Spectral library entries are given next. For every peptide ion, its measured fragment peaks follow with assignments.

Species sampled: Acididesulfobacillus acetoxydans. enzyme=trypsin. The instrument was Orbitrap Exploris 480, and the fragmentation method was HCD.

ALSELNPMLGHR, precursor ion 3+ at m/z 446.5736
104.054 5 imm M
110.072 3 imm H
157.134 76 a2
171.078 3
175.120 12 y1
183.114 4 int(LS-H2O)
185.129 20 b2
189.088 16 int(SE-CO)
200.141 3 int(LN-CO)
201.125 5 int(LS)
217.083 38 int(SE)
228.136 7 int(LN)
229.101 3 int(PM)
312.157 3 int(LSE-H2O)
330.168 12 int(LSE)
339.169 3
353.233 2
355.694 25 y6²⁺
369.201 24 y3
395.690 3
399.191 4
412.720 6 y7²⁺
444.211 4 int(SELN)
465.259 3 y4-NH3
469.257 4 y8²⁺
482.286 33 y4
568.779 3 y10-NH3²⁺
577.296 5 y10²⁺
610.322 6 b6-H2O
613.325 11 y5
614.339 3
628.331 4 b6
663.381 4
693.357 4 y6-NH3
707.380 3 b7-H2O
708.377 3
710.380 100 y6
824.423 28 y7
835.396 4
937.510 12 y8
Conf.: firm